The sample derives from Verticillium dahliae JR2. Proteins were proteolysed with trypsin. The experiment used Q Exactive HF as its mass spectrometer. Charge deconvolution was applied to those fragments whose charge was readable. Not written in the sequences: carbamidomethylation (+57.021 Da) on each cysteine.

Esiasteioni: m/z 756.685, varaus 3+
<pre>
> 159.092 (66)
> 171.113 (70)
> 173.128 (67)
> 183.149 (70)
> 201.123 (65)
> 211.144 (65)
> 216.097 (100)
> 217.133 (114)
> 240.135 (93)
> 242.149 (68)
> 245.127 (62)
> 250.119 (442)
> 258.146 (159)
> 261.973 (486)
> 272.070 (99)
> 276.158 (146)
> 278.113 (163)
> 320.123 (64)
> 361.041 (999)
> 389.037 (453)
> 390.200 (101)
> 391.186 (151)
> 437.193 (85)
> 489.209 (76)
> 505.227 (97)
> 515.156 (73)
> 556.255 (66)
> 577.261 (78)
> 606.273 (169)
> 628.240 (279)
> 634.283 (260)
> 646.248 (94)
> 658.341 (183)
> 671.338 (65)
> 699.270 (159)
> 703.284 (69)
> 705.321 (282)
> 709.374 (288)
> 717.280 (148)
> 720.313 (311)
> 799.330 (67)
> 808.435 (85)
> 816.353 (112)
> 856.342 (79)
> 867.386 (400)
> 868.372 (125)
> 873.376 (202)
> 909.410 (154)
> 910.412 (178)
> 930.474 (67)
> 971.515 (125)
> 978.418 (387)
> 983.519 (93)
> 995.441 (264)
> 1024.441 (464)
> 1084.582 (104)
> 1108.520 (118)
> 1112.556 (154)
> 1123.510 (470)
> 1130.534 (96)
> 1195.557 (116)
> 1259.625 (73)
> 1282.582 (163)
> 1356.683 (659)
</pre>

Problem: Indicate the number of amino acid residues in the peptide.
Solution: Its length is 20 residues.

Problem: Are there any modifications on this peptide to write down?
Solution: No.

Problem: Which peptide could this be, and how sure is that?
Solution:
  ECENLAVGLSSLQFNTDNEK - 99%

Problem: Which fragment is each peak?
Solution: {"867.386": "y7", "978.418": "y8-NH3", "720.313": "y6", "628.240": "b5-H2O", "995.441": "y8", "873.376": "b8", "606.273": "y5", "1282.582": "y11", "258.146": "y2-H2O", "699.270": "b6-H2O", "717.280": "b6", "276.158": "y2", "1108.520": "y9", "1195.557": "y10", "816.353": "b7", "390.200": "y3", "272.070": "b2-H2O", "505.227": "y4", "646.248": "b5", "856.342": "b8-NH3", "515.156": "b4-H2O", "703.284": "y6-NH3", "799.330": "b7-NH3"}

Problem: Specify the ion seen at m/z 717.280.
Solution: m/z 717.280 is labelled b6, which refers to the first 6 residues (ECENLA), charge 1+.

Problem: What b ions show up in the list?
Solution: b5, b6, b7 and b8.